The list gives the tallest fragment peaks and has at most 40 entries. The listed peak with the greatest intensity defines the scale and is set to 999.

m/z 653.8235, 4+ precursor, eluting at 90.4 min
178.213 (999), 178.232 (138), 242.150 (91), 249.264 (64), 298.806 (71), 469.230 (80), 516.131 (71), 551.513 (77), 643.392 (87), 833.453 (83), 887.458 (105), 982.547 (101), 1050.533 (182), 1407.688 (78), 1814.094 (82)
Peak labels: b2+ at 242.150 | y5+ at 643.392 | y7+ at 887.458 | y8+ at 1050.533 | y11+ at 1407.688
Top candidate: IQAK(gg)YLDQMEDLYEDFHIVK
Probability: 90%
Mods: a diglycine remnant of ubiquitin on K4; Formula: C118H178N28O37S; Mass error: +0.8 ppm; Matched intensity: 23%; Cleavages seen: 5 of 19; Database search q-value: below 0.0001; Protein match: ATPase GET3 (GET3, O43681); Neutral mass: 2611.265 Da; Stretches of unproven order: I1-Q2, A3-M9, E10-L12, E14-D15, F16-K20

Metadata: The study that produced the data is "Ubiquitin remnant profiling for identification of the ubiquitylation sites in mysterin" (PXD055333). organism=Homo sapiens. Sample conditions: strain: HEK293T; material: cells; genotype: mysterin RING finger mutant (H4014N) overexpression; extract: K-ε-GG ubiquitin remnant peptide enrichment. Enzyme used for proteolysis: trypsin. These are HCD spectra acquired on Orbitrap Fusion Lumos.